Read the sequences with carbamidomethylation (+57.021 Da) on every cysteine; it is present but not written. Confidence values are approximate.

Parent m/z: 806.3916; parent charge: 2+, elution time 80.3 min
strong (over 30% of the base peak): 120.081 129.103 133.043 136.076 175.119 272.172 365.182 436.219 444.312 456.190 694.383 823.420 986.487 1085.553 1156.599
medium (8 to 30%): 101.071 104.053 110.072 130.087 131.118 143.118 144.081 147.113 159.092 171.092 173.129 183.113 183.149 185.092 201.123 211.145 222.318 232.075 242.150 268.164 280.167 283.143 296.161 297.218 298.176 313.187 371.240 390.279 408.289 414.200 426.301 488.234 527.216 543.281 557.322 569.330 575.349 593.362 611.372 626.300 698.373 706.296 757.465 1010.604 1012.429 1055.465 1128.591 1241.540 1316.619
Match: [-17.0265]-QALCAVYEHWVPR, probability 99%
PTMs: cyclisation to pyroglutamate on the N-terminus; Theoretical neutral mass: 1610.7664 Da; Precursor error: +1.4 ppm; Protein match: UDP-glucose 6-dehydrogenase (UGDH, O60701); Location: 193-205; Species: Homo sapiens; Observed mass: 1610.769 Da
Peak labels: y7 at 986.487, y2 at 272.172, immonium C(cam) at 133.043, y5 at 694.383, y8 at 1085.553, y1 at 175.119, immonium Y at 136.076, y9 at 1156.599, b4 at 456.190, y6 at 823.420, y4 at 557.322, y3 at 371.240, immonium H at 110.072, b3 at 296.161, immonium Q at 101.071, y10 at 1316.619, b9 at 1055.465, b6 at 626.300, immonium W at 159.092, a3 at 268.164, y8++ at 543.281, b10 at 1241.540, int CA at 232.075

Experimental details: Sampled organism(s): Homo sapiens. Recorded for this sample: material: liver tissue; method: LC-MS/MS, Q Exactive HF. Peptides were fragmented with HCD.